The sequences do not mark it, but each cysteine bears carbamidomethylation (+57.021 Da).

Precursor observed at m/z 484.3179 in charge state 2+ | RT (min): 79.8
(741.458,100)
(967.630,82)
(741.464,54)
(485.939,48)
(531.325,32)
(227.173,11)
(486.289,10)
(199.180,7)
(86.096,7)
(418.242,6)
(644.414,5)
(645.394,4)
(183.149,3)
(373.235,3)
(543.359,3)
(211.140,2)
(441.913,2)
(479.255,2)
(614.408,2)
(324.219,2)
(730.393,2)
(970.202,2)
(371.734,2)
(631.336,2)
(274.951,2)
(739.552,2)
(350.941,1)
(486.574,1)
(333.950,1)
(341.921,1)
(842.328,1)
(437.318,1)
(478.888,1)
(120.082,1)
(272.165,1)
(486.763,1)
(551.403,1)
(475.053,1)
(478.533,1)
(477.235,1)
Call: LLPILGSVR
Probability correct: 0.85
Alternatives: ILPILGSVR (confidence 0.15)
These differ only by I and L, which have the same mass.
Modifications: none | Molecular formula: C45H82N12O11 | Monoisotopic mass: 966.6226 Da | Mass error: -1.4 ppm | Bond coverage: 4 of 8
Fragment ions, taking the likeliest candidate:
(741.458,100) <?>
(967.630,82) <precursor>
(741.464,54) <y7>
(485.939,48) <?>
(531.325,32) <y5>
(227.173,11) <b2>
(486.289,10) <?>
(199.180,7) <a2>
(86.096,7) <imm(L/I)>
(418.242,6) <y4>
(644.414,5) <y6>
(645.394,4) <?>
(183.149,3) <?>
(373.235,3) <?>
(543.359,3) <?>
(211.140,2) <?>
(441.913,2) <?>
(479.255,2) <?>
(614.408,2) <?>
(324.219,2) <?>
(730.393,2) <?>
(970.202,2) <?>
(371.734,2) <?>
(631.336,2) <?>
(274.951,2) <?>
(739.552,2) <?>
(350.941,1) <?>
(486.574,1) <?>
(333.950,1) <?>
(341.921,1) <?>
(842.328,1) <?>
(437.318,1) <b4>
(478.888,1) <?>
(120.082,1) <?>
(272.165,1) <?>
(486.763,1) <?>
(551.403,1) <?>
(475.053,1) <?>
(478.533,1) <?>
(477.235,1) <?>

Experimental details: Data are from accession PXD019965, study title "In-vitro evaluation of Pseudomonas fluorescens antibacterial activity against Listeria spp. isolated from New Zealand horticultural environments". The sample comes from Pseudomonas fluorescens. Sample conditions: material: cells; medium: BHI broth; time: 24 h growth; extract: whole-cell lysate, tryptic digest. Enzyme used for proteolysis: trypsin. Instrument: TripleTOF 6600.